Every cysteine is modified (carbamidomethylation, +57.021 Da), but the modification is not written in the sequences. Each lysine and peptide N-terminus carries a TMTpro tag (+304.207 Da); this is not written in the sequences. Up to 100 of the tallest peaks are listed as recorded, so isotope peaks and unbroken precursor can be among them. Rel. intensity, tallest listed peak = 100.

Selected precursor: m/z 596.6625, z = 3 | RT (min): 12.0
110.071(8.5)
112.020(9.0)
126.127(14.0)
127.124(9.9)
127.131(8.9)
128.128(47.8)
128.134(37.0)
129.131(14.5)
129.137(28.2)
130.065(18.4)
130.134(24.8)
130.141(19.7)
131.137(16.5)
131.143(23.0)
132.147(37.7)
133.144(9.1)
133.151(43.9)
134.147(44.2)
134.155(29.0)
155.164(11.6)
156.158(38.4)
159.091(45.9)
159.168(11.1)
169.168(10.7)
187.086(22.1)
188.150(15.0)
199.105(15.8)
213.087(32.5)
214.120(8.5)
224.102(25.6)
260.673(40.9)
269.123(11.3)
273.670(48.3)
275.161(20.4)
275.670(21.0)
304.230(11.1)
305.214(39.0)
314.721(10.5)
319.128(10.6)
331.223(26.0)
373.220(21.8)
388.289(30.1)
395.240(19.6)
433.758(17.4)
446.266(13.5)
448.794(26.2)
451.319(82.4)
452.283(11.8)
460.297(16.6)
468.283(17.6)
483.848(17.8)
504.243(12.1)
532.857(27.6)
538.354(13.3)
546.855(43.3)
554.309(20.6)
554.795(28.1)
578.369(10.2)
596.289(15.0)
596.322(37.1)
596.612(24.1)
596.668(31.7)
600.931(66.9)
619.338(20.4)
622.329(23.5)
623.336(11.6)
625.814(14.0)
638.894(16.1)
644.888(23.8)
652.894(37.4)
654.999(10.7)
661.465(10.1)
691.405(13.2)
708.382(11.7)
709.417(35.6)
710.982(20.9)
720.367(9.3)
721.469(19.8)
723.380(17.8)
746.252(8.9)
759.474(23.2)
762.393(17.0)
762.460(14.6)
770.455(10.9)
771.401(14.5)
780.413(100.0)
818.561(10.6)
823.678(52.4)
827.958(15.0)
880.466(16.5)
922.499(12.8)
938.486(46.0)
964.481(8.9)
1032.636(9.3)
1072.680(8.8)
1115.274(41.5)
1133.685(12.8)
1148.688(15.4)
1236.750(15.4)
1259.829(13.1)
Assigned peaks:
b4: 780.413
y1: 451.319
tag reporter: 128.128
immonium W: 159.091
tag reporter: 134.147
tag reporter: 133.151
y2-H2O^2: 260.673
whole tag: 305.214
tag reporter: 132.147
tag reporter: 128.134
y5: 709.417
tag reporter: 134.155
tag reporter: 129.137
tag reporter: 130.134
b2: 622.329
tag reporter: 131.143
tag reporter: 130.141
b3: 723.380
b4-H2O: 762.393
tag reporter: 131.137
tag reporter: 129.131
tag reporter: 126.127
y2: 538.354
y5-H2O: 691.405
b2 M+1: 623.336
tag reporter: 127.124
tag reporter: 133.144
tag reporter: 127.131
ID: WMTGWLGGGSK 0.99
Mods: only the fixed ones
Molecular formula: C70[13C]14H128N16[15N]4O20S
Monoisotopic mass: 1786.9686 Da
Precursor mass error: -1.6 ppm
Share of listed intensity explained: 37%
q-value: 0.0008
Order not shown by the fragments: W1-M2, W5-L6

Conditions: Taxon: Homo sapiens. Sample conditions: run type: fraction series; material: spinal cord tissue; extract: high-pH reversed-phase peptide fraction; fraction: 49. The proteins were cleaved with trypsin. The instrument was Orbitrap Astral, and the fragmentation method was HCD.